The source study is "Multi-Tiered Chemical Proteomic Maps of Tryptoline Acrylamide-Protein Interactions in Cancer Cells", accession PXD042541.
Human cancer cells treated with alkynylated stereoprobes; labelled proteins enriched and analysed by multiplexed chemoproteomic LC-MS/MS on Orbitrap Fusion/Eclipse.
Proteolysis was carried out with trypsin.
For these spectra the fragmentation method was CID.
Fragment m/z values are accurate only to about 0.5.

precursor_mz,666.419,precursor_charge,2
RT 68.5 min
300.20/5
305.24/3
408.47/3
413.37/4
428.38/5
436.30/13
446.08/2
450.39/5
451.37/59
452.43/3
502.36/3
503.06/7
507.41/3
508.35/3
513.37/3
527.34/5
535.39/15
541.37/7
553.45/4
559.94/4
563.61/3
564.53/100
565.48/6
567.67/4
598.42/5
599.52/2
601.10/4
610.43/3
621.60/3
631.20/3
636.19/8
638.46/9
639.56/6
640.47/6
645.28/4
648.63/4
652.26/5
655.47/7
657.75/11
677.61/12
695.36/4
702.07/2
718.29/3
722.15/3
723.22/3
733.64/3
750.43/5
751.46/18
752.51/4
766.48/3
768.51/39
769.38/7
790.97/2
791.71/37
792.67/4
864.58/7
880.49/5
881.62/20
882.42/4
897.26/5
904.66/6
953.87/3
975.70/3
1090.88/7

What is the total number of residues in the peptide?
9 residues.

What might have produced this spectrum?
{"LQDAINILK[TMTpro]": "very high, 99%"}

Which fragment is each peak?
[(451.37, "y1 +K[TMTpro]"), (564.53, "y2 +L"), (677.61, "y3 +I"), (791.71, "y4 +N"), (904.66, "y5 +I"), (975.70, "y6 +A"), (1090.88, "y7 +D"), (428.38, "b4"), (541.37, "b5 +I"), (655.47, "b6 +N"), (768.51, "b7 +I"), (881.62, "b8 +L"), (638.46, "b6-NH3"), (750.43, "b7-H2O"), (751.46, "b7-NH3"), (864.58, "b8-NH3"), (513.37, "a5"), (657.75, "precursor-H2O²⁺"), (452.43, "y1+i"), (565.48, "y2+i"), (752.51, "b7-NH3+i"), (769.38, "b7+i"), (792.67, "y4+i")]

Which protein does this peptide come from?
Leucine-rich PPR motif-containing protein, mitochondrial (LRPPRC, P42704), residues 764 to 772.

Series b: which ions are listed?
b4, b5, b6, b7 and b8.

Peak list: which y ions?
y1, y2, y3, y4, y5, y6 and y7.

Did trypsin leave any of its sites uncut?
Zero.